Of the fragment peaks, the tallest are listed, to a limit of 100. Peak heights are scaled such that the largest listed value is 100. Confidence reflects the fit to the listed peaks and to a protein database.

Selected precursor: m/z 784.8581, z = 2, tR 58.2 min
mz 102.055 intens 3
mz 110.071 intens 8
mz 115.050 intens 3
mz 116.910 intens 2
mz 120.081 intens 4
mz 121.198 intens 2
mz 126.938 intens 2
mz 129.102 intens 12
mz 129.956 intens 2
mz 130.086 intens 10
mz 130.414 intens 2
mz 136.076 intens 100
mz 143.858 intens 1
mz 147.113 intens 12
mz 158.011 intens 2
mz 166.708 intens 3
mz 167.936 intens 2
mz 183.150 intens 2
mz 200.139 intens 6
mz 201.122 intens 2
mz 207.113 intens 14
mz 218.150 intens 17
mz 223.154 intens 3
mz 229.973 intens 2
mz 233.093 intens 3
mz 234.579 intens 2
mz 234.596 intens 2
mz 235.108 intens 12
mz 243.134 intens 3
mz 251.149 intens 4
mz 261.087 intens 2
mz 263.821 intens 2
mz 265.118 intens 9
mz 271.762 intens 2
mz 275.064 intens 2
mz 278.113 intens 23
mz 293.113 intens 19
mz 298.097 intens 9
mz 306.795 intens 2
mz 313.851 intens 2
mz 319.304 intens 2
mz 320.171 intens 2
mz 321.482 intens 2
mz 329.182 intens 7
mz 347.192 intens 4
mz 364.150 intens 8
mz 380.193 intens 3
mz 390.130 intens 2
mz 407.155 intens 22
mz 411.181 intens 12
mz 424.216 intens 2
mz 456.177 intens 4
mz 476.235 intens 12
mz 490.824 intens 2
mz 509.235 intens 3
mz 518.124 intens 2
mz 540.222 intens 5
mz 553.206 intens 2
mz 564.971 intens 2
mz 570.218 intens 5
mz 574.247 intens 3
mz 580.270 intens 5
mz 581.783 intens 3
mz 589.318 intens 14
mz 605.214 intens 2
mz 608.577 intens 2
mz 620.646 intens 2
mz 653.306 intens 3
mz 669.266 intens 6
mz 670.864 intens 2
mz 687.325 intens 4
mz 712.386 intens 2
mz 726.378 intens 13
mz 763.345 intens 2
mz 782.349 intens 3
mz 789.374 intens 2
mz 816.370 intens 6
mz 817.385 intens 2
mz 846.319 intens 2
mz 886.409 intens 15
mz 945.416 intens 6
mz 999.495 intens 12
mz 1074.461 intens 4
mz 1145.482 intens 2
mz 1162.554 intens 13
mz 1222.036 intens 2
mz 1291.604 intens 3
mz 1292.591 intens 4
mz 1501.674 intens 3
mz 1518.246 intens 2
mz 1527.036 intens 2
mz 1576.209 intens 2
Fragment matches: y1 +K 147.113, y2 +A 218.150, y3 +E 347.192, y4 +E 476.235, y5 +L 589.318, y6 +H 726.378, y7 +C(cam) 886.409, y8 +L 999.495, y9 +Y 1162.554, y9(2+) 581.783, y10 +E 1291.604, b1 +(carb)-A 115.050, b2 +Y 278.113, b3 +E 407.155, b4 +Y 570.218, y1-H2O 129.102, y1-NH3 130.086, y2-H2O 200.139, y2-NH3 201.122, y3-H2O 329.182, int. HL-CO 223.154, int. LE 243.134, int. HL 251.149, int. YE-CO 265.118, int. YE 293.113, int. C(cam)H 298.097, int. HLE 380.193, int. LC(cam)H 411.181, int. YEY 456.177, int. HLEE 509.235, int. C(cam)HLE 540.222, int. YLC(cam)H 574.247, immonium E 102.055, immonium H 110.071, immonium Y 136.076
Leading candidate: (carb)-AYEYLC(cam)HLEEAK
Confidence: firm
Formula: C69H101N17O23S | Calculated monoisotopic mass: 1567.6977 Da | Error: +2.5 ppm | Neutral mass: 1567.702 Da

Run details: Material from Homo sapiens was analysed. Sample conditions: clinical group: histologically normal; time: adult; material: lung; extract: basic reversed-phase peptide fractionation; method: basic reversed-phase fractionation, LTQ Orbitrap Velos; fraction: 03. Which fragmentation method? HCD.